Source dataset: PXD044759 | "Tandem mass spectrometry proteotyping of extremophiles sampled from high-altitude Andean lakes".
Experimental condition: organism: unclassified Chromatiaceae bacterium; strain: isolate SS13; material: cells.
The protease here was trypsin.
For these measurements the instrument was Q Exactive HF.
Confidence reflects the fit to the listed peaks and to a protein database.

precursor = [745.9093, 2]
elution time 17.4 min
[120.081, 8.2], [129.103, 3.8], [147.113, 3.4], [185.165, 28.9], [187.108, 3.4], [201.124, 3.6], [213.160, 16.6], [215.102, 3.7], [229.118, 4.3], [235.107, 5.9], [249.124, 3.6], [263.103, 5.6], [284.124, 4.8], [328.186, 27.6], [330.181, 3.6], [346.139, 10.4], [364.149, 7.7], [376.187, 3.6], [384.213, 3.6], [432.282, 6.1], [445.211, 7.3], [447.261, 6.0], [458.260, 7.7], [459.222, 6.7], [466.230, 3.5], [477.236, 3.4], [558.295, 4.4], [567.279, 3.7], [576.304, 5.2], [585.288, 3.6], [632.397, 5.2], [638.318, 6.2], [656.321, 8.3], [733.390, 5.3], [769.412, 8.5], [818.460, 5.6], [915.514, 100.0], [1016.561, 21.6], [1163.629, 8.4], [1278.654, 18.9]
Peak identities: {"147.113": "y1 +K", "432.282": "y4 +TAL", "632.397": "y6 +SL", "818.460": "y8 +GE", "915.514": "y9 +P", "458.260": "y9^2", "1016.561": "y10 +T", "1163.629": "y11 +F", "1278.654": "y12 +D", "213.160": "b2 +VL", "328.186": "b3 +D", "576.304": "b5 +FT", "129.103": "y1-H2O", "558.295": "b5-H2O", "185.165": "a2", "201.124": "internal SL", "229.118": "internal LD", "235.107": "internal DF-CO", "249.124": "internal FT", "263.103": "internal DF", "284.124": "internal PGE", "346.139": "internal DFT-H2O", "364.149": "internal DFT", "376.187": "internal LDF", "477.236": "internal LDFT", "585.288": "internal PGESLT", "120.081": "F immonium"}
Assignment: VLDFTPGESLTALK - very strong
Modifications: none | Formula: C68H111N15O22 | Monoisotopic mass: 1489.8028 Da | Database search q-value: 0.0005 | Observed mass: 1489.804 Da